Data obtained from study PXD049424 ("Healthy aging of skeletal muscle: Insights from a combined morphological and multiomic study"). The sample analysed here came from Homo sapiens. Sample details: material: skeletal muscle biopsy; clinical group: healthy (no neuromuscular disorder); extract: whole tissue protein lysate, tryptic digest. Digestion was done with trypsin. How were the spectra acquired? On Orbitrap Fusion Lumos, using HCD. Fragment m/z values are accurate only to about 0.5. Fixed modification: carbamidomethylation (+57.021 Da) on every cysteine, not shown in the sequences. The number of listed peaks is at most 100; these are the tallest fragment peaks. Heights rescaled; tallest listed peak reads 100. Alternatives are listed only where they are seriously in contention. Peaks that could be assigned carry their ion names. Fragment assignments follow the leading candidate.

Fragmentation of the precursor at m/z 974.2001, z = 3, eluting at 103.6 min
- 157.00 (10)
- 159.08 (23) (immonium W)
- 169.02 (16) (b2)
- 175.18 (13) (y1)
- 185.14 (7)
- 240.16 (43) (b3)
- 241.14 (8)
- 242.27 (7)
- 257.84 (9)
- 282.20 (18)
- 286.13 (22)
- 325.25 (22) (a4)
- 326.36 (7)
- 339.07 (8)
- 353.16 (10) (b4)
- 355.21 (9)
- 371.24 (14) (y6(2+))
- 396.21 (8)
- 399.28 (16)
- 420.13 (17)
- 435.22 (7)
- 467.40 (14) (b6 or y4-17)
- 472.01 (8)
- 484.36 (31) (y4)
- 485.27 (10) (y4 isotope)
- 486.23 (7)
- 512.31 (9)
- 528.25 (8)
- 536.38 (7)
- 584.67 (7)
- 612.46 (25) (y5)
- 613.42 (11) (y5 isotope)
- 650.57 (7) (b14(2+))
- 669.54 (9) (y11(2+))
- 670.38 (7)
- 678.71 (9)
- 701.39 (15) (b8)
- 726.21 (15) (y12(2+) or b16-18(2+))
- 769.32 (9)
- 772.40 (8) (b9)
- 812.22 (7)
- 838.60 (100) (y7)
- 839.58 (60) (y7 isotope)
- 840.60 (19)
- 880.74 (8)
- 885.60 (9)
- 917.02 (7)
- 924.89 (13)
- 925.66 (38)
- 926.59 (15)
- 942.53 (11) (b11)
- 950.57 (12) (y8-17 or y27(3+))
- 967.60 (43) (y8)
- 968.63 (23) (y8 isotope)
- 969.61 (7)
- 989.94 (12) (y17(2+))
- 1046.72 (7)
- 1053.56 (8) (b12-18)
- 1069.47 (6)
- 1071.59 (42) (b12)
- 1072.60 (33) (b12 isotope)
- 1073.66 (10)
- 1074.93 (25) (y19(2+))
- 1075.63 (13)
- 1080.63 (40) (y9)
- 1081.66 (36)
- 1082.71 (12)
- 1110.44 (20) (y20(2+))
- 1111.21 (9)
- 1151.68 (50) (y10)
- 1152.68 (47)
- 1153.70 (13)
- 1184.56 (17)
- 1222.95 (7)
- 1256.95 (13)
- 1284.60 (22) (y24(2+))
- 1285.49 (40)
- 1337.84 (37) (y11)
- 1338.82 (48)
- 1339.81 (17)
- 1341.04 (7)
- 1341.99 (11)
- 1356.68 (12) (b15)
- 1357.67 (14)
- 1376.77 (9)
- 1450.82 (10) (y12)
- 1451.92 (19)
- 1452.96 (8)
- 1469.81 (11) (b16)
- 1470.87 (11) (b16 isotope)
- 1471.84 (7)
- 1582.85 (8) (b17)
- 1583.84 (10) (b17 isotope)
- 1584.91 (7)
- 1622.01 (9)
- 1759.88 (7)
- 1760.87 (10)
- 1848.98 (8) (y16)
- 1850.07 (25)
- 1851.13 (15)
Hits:
* APALGGSFAGLEPMGLLWALEPEKPLVR picked at isotope +1 15%
* APALGGSFAGLEPMGLLWALEPEKPLVR[Deamidated] 10%
* anything else 75%
Either deamidation, or the instrument picked a heavier isotope.
Observed mass: 2919.578 Da (M+1 peak)